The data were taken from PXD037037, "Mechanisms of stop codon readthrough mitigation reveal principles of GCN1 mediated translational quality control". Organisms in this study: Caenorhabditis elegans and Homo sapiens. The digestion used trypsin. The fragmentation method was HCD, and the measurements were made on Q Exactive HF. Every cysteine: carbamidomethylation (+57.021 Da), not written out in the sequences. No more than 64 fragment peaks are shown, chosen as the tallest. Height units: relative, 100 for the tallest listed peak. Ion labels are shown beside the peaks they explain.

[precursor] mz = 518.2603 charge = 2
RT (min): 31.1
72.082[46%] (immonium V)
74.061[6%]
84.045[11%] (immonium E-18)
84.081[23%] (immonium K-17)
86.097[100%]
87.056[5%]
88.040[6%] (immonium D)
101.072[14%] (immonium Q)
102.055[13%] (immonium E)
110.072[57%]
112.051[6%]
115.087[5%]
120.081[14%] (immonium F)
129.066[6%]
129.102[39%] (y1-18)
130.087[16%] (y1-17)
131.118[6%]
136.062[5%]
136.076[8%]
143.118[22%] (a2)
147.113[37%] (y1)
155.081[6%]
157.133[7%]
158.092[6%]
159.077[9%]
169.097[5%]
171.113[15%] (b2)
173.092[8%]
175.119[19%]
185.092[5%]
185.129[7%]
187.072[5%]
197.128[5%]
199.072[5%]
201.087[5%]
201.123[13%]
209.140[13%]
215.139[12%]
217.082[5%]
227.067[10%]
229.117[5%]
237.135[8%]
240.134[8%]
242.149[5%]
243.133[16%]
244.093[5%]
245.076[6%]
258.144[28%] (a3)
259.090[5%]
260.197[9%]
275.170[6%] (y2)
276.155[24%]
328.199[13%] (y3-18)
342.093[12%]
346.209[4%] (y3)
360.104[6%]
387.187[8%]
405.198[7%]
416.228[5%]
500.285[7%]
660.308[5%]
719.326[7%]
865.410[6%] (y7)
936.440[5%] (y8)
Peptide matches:
* VADFEQAQK | secure, 99%
Formula: C45H70N12O16
Explained intensity: 39%
Protein match: NUP160 middle TPR domain-containing protein (npp-6, Q8T8M4)
Position in protein: 1509-1517
Order not shown by the fragments: D3-Q6